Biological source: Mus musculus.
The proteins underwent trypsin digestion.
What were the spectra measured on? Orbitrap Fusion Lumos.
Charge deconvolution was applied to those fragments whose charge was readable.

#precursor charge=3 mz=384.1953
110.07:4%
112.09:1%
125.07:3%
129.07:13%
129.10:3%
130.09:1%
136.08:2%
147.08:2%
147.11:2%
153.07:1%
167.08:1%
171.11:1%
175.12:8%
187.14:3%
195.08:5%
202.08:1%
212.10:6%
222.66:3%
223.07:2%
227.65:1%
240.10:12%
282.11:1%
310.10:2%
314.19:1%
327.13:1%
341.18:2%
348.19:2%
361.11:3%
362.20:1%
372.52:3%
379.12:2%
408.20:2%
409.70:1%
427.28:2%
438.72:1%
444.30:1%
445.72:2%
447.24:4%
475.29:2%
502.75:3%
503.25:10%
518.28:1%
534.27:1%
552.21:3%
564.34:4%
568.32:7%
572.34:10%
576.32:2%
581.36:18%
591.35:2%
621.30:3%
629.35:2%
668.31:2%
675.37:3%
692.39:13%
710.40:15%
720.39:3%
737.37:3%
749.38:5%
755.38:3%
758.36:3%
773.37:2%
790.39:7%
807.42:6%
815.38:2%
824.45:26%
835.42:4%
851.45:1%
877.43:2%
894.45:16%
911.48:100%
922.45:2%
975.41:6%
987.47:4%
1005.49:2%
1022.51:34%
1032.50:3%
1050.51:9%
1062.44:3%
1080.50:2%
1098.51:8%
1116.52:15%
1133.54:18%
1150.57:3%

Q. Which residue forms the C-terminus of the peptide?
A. Arginine [R].

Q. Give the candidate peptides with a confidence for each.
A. [-17.0265]-QQSNEHLRR
Estimated probability: 99%

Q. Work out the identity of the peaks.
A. 110.07 (imm(H)), 112.09 (imm(R-NH3)), 175.12 (y1), 202.08 (internal SN), 212.10 (a2), 222.66 (y3++), 223.07 (b2-NH3), 240.10 (b2), 310.10 (b3-NH3), 314.19 (y2-NH3), 327.13 (b3), 427.28 (y3-NH3), 444.30 (y3), 447.24 (y7-H2O++), 552.21 (b5-H2O), 564.34 (y4-NH3), 581.36 (y4), 692.39 (y5-H2O), 710.40 (y5), 807.42 (y6-NH3), 824.45 (y6), 894.45 (y7-NH3), 911.48 (y7), 1022.51 (y8-NH3), 1150.57 (precursor)